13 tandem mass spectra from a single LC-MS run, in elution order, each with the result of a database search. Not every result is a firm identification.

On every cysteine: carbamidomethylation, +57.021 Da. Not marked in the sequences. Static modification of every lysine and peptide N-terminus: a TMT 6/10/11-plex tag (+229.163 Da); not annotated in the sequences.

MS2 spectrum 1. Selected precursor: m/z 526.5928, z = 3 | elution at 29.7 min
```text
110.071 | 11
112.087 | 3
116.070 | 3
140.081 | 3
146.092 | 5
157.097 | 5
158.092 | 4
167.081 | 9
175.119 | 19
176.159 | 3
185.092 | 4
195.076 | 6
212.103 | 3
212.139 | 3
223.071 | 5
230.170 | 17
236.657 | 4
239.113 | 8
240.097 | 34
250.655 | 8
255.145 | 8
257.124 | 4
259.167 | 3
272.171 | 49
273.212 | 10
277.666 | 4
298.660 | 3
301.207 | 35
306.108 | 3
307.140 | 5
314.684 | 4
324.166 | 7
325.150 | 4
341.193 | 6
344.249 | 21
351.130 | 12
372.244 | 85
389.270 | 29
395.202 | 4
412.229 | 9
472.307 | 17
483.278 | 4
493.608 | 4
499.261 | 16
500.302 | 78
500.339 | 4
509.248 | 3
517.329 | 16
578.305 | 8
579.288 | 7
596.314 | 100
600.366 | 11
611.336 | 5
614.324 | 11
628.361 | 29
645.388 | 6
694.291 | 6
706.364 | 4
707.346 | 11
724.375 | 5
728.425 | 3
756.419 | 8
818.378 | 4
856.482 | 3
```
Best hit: AAQQQQPSAS(+79.97)PR
Estimated confidence: 99%
Monoisotopic mass: 1576.7562 Da
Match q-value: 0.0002
Peaks accounted for:
596.314: y6-H3PO4
372.244: b2
500.302: b3
272.171: y2
301.207: b1
628.361: b4
344.249: a2
175.119: y1
230.170: intact tag
472.307: a3
499.261: y5-H3PO4
600.366: a4
273.212: a1
167.081: internal PS-H2O
412.229: y4-H3PO4
756.419: b5
255.145: y2-NH3
341.193: y3-H3PO4
694.291: y6
611.336: b4-NH3
157.097: internal PS-CO
724.375: y7-H3PO4
257.124: internal QQ
483.278: b3-NH3
158.092: y1-NH3
185.092: internal PS
728.425: a5
112.087: Imm-R-NH3
298.660: y6-H3PO4^2

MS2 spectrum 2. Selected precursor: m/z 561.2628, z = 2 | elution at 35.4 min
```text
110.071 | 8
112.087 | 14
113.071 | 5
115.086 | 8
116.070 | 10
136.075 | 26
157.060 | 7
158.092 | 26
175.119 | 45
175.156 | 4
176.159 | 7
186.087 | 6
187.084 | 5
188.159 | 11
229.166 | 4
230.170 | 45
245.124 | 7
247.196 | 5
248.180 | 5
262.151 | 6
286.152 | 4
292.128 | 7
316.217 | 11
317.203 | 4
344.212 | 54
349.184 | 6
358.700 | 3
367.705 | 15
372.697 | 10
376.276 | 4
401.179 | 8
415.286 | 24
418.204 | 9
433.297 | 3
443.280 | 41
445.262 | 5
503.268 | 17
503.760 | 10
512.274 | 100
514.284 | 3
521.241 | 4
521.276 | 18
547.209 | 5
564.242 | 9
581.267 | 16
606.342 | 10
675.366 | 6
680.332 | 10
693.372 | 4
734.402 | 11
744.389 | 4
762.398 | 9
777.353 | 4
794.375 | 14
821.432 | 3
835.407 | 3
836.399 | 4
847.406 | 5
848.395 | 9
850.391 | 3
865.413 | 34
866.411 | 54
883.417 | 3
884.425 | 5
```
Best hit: NVYS(+79.97)SSR
Estimated confidence: 80%
Could also be: NVYSS(+79.97)SR (20%)
Peaks accounted for under the best match:
512.274: p-H3PO4^2
344.212: b1
175.119: y1
230.170: intact tag
443.280: b2
158.092: y1-NH3
136.075: Imm-Y
415.286: a2
581.267: y5-H3PO4
112.087: Imm-R-NH3
316.217: a1
680.332: y6-H3PO4
606.342: b3
762.398: b5-H3PO4
418.204: y4-H3PO4
245.124: y2-NH3
349.184: y3
675.366: b4-H3PO4
262.151: y2

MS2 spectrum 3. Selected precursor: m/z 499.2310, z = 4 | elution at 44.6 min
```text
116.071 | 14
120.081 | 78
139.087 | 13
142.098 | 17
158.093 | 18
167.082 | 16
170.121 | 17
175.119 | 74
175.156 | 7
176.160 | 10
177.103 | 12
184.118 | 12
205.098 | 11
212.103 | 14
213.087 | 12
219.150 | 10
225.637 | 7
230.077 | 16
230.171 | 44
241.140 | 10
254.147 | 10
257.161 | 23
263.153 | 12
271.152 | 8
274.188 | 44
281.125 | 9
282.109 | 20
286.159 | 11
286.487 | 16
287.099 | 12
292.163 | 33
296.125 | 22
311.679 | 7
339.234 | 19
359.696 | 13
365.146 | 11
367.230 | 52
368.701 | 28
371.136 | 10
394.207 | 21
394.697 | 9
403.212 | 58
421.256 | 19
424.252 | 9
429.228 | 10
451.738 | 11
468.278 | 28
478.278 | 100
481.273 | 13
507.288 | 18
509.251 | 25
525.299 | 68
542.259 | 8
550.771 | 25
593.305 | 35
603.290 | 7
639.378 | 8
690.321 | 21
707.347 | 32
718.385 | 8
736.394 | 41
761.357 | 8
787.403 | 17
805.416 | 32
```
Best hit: HTGPNS(+79.97)PDTANDGFVR
Estimated confidence: 99%
Monoisotopic mass: 1992.8894 Da
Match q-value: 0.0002
Peaks accounted for:
478.278: y4
120.081: Imm-F
175.119: y1
525.299: b3
403.212: b6-H3PO4^2
367.230: b1
274.188: y2
230.171: intact tag
736.394: b5
593.305: y5
707.347: y6
805.416: b6-H3PO4
368.701: b5^2
468.278: b2
509.251: b8-H3PO4^2
257.161: y2-NH3
690.321: y6-NH3
421.256: y3
339.234: a1
507.288: b3-H2O
158.093: y1-NH3
230.077: internal ND
212.103: internal PN
359.696: b5-H2O^2
213.087: internal PD
177.103: internal GF-CO
287.099: internal NDG
263.153: b3^2
184.118: b1^2
451.738: b7-H3PO4^2
205.098: internal GF
254.147: b3-H2O^2
761.357: y7-NH3
718.385: b5-H2O
225.637: b2-H2O^2
311.679: b4^2

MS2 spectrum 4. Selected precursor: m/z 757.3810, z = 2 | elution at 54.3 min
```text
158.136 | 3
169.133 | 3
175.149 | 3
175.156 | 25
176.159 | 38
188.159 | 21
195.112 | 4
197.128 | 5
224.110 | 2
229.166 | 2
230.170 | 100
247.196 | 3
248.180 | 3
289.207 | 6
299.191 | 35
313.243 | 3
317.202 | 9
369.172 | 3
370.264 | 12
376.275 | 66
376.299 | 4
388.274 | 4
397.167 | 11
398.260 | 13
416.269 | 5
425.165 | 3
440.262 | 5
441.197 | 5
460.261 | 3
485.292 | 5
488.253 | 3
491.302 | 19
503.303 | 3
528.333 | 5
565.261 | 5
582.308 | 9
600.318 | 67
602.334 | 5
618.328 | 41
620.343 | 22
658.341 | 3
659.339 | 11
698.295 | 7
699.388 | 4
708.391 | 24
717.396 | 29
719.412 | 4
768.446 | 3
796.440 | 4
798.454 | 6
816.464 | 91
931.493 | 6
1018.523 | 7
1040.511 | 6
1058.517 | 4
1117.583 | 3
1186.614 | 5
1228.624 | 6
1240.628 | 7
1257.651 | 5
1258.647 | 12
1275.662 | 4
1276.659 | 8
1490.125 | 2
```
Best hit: S(+79.97)VSDPVEDK
Estimated confidence: 98%
Monoisotopic mass: 1512.7479 Da
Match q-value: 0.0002
Peaks accounted for:
230.170: intact tag
816.464: y5
600.318: b4-H3PO4
376.275: y1
708.391: p-H3PO4^2
620.343: y3
491.302: y2
398.260: b2-H3PO4
397.167: b1
1018.523: y7
698.295: b4
798.454: y5-H2O
931.493: y6
1040.511: b8-H3PO4
602.334: y3-H2O
485.292: b3-H3PO4
565.261: b3-H2O
197.128: internal PV
441.197: internal DPVE
719.412: y4
796.440: b6-H3PO4
1117.583: y8
369.172: a1
169.133: internal PV-CO

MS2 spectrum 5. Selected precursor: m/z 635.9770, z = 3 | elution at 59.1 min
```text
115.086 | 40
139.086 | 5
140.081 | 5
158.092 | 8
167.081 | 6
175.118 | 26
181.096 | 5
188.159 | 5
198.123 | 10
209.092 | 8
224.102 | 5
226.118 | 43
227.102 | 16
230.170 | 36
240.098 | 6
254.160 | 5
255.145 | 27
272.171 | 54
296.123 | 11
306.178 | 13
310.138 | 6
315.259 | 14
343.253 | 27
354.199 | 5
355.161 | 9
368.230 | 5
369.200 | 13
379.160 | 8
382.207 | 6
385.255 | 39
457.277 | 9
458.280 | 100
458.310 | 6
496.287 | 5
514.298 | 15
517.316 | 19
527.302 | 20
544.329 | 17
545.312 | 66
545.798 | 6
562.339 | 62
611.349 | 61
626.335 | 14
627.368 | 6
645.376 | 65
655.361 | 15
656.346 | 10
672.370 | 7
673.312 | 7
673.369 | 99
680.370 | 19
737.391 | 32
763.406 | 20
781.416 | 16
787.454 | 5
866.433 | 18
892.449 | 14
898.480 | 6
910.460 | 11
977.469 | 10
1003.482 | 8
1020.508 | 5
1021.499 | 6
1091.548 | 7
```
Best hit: LDSQPQETS(+79.97)PELPR
Estimated confidence: 95%
Monoisotopic mass: 1904.9084 Da
Peaks accounted for:
458.280: b2
673.369: b4
545.312: b3
645.376: a4
611.349: y5
272.171: y2
226.118: internal QP
385.255: y3
230.170: intact tag
343.253: b1
255.145: y2-NH3
175.118: y1
527.302: b3-H2O
517.316: a3
680.370: y6-H3PO4
781.416: y7-H3PO4
227.102: internal PE
514.298: y4
655.361: b4-H2O
315.259: a1
306.178: y5^2
910.460: y8-H3PO4
198.123: internal QP-CO
656.346: b4-NH3
355.161: internal PQE
209.092: internal PE-H2O
158.092: y1-NH3
898.480: b6
254.160: y2-H2O
368.230: y3-NH3
496.287: y4-H2O

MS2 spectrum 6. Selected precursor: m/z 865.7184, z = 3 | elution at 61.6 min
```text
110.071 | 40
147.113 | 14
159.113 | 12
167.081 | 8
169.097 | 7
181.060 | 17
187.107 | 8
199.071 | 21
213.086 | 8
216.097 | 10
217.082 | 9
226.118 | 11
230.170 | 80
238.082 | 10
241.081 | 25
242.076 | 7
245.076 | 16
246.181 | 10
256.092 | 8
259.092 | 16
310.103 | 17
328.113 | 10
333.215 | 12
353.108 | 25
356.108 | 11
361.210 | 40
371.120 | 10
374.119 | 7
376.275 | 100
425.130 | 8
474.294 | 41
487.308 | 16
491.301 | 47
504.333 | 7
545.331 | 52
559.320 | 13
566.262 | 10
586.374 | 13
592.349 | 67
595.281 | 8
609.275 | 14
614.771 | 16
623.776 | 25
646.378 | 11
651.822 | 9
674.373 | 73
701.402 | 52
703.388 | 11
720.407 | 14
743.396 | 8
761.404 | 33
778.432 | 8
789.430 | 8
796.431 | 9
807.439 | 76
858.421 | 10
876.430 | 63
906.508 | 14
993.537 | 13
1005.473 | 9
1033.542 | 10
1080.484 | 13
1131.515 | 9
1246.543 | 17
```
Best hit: MLAESDES(+79.97)GDEESVSQTDK
Estimated confidence: 99%
Monoisotopic mass: 2594.1348 Da
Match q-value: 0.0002
Peaks accounted for:
376.275: y1
230.170: intact tag
807.439: y5
674.373: b4
592.349: y3
876.430: b6
545.331: b3
491.301: y2
474.294: b2
361.210: b1
761.404: b5
241.081: internal EE-H2O
199.071: internal ES-H2O
1246.543: b10-H3PO4
259.092: internal EE
245.076: internal DE
720.407: y4
906.508: y6
993.537: y7
159.113: internal SV-CO
333.215: a1
356.108: internal DEE-H2O
646.378: a4
858.421: b6-H2O
216.097: internal SQ
217.082: internal ES
1005.473: b7
1131.515: b9-H3PO4
743.396: b5-H2O
789.430: y5-H2O
187.107: internal SV
374.119: internal DEE
169.097: internal SV-H2O

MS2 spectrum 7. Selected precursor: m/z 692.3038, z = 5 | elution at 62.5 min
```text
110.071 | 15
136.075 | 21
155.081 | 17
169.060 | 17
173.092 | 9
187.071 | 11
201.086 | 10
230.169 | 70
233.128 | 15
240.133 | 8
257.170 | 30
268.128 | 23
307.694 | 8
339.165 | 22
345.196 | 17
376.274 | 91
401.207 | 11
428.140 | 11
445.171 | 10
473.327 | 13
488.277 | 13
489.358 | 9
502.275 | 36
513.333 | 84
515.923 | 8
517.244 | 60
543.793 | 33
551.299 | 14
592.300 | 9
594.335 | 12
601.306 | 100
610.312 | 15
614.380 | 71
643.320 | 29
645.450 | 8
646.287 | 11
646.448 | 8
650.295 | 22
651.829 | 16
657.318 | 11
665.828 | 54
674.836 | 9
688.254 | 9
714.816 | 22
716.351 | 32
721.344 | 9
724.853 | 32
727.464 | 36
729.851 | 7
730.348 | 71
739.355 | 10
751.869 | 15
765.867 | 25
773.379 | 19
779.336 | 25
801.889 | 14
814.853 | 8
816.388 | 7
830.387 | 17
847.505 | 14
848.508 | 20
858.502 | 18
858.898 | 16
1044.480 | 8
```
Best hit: DGDEKT(+79.97)DEEAEGPYS(+79.97)DNEMLTHK
Estimated confidence: 99%
Monoisotopic mass: 3456.4926 Da
Peaks accounted for:
601.306: b7-H3PO4^2
376.274: y1
513.333: y2
614.380: y3
730.348: b9-H3PO4^2
230.169: intact tag
517.244: b3
665.828: b8-H3PO4^2
502.275: b5^2
727.464: y4
543.793: b6-H3PO4^2
724.853: y10-H3PO4^2
257.170: y2^2
643.320: y9-H3PO4^2
765.867: b10-H3PO4^2
779.336: b9^2
650.295: b7^2
714.816: b8^2
136.075: Imm-Y
773.379: y11-H3PO4^2
858.502: y5
155.081: internal GP
345.196: b1
169.060: internal EG-H2O
830.387: b11-H3PO4^2
858.898: b12-H3PO4^2
110.071: Imm-H
801.889: y12-H3PO4^2
551.299: y7^2
646.287: b4
187.071: internal EG
201.086: internal EA
173.092: internal EA-CO
307.694: y3^2
814.853: b10^2

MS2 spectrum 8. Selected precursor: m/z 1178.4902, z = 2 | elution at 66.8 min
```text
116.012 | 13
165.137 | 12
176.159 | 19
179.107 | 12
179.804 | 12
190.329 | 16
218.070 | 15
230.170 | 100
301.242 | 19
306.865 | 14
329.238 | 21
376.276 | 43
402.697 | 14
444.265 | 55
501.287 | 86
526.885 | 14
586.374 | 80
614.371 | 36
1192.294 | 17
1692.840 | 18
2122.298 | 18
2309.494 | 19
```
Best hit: VDGIPNDS(+79.97)SDS(+79.97)EMEDK
Estimated confidence: 45%
Could also be: VDGIPNDS(+79.97)S(+79.97)DSEMEDK (30%); VDGIPNDSS(+79.97)DS(+79.97)EMEDK (15%)
Peaks accounted for under the best match:
230.170: intact tag
501.287: b3
586.374: a4
444.265: b2
376.276: y1
614.371: b4
329.238: b1
301.242: a1

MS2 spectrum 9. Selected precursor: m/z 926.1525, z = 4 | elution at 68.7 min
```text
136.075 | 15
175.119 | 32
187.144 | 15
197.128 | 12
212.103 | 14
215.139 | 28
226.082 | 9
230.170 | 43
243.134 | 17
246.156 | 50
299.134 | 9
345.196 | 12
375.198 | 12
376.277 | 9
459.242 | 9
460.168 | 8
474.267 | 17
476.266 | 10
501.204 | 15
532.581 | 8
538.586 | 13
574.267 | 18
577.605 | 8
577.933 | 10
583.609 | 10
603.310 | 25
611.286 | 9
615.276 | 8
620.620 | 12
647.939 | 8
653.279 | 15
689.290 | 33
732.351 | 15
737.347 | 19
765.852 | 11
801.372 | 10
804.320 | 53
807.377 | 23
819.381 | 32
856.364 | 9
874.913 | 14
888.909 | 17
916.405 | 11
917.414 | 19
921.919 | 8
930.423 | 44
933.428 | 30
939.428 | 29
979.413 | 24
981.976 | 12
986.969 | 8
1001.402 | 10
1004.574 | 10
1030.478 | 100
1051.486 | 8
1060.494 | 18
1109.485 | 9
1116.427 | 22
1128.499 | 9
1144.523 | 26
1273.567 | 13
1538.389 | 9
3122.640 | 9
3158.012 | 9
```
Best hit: DNDDDQS(+79.97)DKGT(+79.97)YTIELENPNSEEVEAR
Estimated confidence: 80%
Could also be: DNDDDQS(+79.97)DKGTYT(+79.97)IELENPNSEEVEAR (10%); DNDDDQS(+79.97)DKGTY(+79.97)TIELENPNSEEVEAR (5%)
Peaks accounted for under the best match:
1030.478: y9
804.320: b5
246.156: y2
230.170: intact tag
689.290: b4
175.119: y1
819.381: y7
933.428: y8
215.139: internal TI
1144.523: y10
603.310: y5
1116.427: b8-H3PO4
737.347: b9-H3PO4^2
574.267: b3
243.134: internal IE
474.267: y4
136.075: Imm-Y
732.351: y6
187.144: internal TI-CO
212.103: internal NP
1273.567: y11
197.128: internal TI-H2O
345.196: b1
375.198: y3
765.852: b10-H3PO4^2
916.405: y8-NH3
801.372: y7-H2O
1001.402: b7-H3PO4
299.134: internal PNS
459.242: b2
856.364: b11-H3PO4^2
1109.485: b15-H3PO4^2
460.168: internal NSEE

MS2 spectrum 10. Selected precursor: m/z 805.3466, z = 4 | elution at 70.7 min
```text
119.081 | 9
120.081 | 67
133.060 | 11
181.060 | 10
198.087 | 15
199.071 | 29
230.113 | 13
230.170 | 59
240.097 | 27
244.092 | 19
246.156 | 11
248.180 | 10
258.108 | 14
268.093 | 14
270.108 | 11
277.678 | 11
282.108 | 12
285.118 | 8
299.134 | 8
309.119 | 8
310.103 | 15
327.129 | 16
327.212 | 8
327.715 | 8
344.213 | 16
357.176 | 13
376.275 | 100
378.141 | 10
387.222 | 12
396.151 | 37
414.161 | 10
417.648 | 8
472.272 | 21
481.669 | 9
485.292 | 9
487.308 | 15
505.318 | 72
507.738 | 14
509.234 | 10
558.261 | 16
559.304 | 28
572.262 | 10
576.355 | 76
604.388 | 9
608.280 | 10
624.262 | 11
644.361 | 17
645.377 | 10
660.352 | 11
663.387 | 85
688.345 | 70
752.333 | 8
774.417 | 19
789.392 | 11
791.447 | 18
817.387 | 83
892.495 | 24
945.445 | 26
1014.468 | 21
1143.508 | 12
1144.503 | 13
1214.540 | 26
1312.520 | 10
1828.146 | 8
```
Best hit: NQSEEQS(+79.97)EASS(+79.97)EQLDQFTQSAEK
Estimated confidence: 60%
Could also be: NQSEEQS(+79.97)EAS(+79.97)SEQLDQFTQSAEK (30%)
Peaks accounted for under the best match:
376.275: y1
663.387: y4
817.387: b5
576.355: y3
505.318: y2
688.345: b4
120.081: Imm-F
230.170: intact tag
559.304: b3
240.097: internal EQ-H2O
1214.540: b9-H3PO4
945.445: b6
892.495: y6
472.272: b2
1014.468: b7-H3PO4
244.092: internal DQ
774.417: y5-NH3
791.447: y5
344.213: b1
487.308: y2-H2O
258.108: internal EQ
357.176: internal QLD
230.113: internal TQ
1144.503: b8-H3PO4 isotope
387.222: y5-H2O^2
1143.508: b8-H3PO4
660.352: a4
789.392: a5
1312.520: b9
645.377: y4-H2O

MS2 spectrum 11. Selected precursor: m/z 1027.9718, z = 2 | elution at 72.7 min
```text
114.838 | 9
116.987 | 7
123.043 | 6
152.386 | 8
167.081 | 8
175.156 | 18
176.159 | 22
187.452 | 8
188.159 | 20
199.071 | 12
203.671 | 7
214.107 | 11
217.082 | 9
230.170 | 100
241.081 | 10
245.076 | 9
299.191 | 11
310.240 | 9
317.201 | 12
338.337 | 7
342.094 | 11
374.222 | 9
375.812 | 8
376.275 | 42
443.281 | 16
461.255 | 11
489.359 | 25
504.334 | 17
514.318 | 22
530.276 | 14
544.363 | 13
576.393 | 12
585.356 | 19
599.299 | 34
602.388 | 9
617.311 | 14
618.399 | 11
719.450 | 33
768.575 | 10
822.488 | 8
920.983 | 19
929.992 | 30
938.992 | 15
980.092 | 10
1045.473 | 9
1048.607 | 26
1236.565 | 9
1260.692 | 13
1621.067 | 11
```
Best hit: SGSS(+79.97)S(+79.97)PDSEITELK
Estimated confidence: 95%
Monoisotopic mass: 2053.9264 Da
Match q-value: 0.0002
Peaks accounted for:
230.170: intact tag
376.275: y1
719.450: y4
1048.607: y7
489.359: y2
530.276: b4-H3PO4
1260.692: y9
317.201: b1
618.399: y3
461.255: b3
374.222: b2

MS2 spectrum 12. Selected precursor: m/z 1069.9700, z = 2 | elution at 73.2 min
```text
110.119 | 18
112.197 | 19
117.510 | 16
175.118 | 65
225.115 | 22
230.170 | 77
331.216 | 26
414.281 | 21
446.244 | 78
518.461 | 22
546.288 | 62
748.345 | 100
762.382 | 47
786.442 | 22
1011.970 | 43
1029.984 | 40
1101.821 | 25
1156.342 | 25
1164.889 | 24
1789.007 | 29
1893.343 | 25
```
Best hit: TDASSASS(+79.97)FLDSDELER
Estimated confidence: 55%
Could also be: TDASSAS(+79.97)SFLDSDELER (25%); something unlisted (20%)
Peaks accounted for under the best match:
748.345: y6
446.244: b2
230.170: intact tag
175.118: y1
546.288: y4
762.382: b6
331.216: b1

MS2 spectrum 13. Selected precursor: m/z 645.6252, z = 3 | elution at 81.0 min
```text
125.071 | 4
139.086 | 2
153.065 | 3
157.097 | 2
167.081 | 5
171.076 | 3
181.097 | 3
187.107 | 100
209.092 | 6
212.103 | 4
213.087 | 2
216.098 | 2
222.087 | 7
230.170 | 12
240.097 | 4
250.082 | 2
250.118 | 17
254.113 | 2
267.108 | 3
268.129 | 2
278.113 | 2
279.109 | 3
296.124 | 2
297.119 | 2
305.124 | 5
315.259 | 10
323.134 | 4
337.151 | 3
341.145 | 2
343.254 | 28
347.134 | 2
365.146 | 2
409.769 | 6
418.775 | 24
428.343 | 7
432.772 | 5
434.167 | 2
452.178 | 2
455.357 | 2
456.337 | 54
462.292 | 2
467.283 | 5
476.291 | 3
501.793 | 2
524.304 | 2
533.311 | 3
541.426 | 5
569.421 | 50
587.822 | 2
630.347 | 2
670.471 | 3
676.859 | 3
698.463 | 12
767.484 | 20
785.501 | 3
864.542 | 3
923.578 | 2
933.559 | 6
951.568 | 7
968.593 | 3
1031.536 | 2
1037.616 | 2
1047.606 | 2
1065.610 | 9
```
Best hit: LIIES(+79.97)PSNTSS(+79.97)TEPA
Estimated confidence: 35%
Could also be: LIIES(+79.97)PSNTS(+79.97)STEPA (25%); LIIES(+79.97)PSNTSST(+79.97)EPA (25%); LIIES(+79.97)PSNT(+79.97)SSTEPA (10%)
Peaks accounted for under the best match:
187.107: y2
456.337: b2
569.421: b3
343.254: b1
767.484: b5-H3PO4
698.463: b4
230.170: intact tag
315.259: a1
1065.610: b8-H3PO4
951.568: b7-H3PO4
428.343: a2
541.426: a3
864.542: b6-H3PO4
670.471: a4
216.098: internal NT
1031.536: b7-H2O

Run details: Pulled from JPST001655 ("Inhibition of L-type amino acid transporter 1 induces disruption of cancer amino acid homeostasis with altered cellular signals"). The analysed material came from Homo sapiens. Tryptic phosphopeptides enriched by Fe(III)-IMAC, TMT 10-plex labeled, mixed, high pH C18 fractionated; nano LC-MS/MS on Q Exactive, MS2-based TMT quantitation. Sample conditions: material: biliary tract cancer cells; strain: KKU-100; time: 30 min; extract: Fe(III)-IMAC phosphopeptide enrichment. Digest: trypsin. MS used: Q Exactive.